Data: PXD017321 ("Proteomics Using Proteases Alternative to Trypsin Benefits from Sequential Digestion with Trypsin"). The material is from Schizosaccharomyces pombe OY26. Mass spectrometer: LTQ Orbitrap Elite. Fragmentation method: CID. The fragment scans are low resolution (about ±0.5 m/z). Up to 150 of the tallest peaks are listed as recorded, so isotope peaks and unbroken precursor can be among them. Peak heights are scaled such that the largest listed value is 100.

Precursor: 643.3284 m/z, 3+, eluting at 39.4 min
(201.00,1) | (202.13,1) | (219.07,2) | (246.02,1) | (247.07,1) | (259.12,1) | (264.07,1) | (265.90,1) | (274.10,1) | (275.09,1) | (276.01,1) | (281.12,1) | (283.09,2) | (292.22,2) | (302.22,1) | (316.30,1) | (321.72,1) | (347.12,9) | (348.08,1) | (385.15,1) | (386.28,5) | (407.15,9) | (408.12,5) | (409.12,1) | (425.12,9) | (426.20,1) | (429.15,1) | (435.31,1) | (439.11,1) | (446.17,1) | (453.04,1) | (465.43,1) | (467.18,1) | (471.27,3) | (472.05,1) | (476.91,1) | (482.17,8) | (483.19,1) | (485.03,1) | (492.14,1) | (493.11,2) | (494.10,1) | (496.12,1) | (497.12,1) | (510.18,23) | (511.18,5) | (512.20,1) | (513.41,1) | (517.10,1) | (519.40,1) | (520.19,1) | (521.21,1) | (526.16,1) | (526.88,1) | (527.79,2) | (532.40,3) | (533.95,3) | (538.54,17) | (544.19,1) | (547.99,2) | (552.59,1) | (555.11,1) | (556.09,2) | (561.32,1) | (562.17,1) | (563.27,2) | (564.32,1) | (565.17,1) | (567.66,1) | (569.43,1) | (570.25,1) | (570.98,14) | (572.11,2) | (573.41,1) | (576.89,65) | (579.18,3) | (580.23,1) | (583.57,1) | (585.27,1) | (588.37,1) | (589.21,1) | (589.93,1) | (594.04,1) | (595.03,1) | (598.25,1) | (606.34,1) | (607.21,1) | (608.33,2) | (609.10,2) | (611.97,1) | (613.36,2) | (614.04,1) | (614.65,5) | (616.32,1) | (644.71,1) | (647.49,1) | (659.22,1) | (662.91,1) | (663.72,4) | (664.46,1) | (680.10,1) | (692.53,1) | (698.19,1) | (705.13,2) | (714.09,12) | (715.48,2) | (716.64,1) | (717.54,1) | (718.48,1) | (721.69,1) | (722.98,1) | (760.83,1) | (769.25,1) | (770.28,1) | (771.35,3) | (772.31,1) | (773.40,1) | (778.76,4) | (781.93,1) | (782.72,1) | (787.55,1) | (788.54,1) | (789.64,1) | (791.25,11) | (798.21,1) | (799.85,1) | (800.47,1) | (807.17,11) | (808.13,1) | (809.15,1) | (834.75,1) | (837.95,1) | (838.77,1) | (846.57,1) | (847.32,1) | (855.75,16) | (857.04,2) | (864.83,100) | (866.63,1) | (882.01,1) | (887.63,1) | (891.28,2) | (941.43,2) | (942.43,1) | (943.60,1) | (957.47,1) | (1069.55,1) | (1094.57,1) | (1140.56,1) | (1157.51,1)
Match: SLN[Deamidated]GETGKAKGLHAKTGEE
Match probability: 0.50
Peak annotations: 386.28 -> y7++ | 471.27 -> y9++ | 538.54 -> y16+++ | 563.27 -> y5+ | 564.32 -> y5+ isotope | 576.89 -> y17+++ | 579.18 -> b12++ | 614.65 -> y18+++ | 663.72 -> y13++ | 714.09 -> y14++ | 778.76 -> y15++ | 807.17 -> y16++ | 855.75 -> y17-H2O++ or y17-NH3++ | 864.83 -> y17++ | 891.28 -> b18++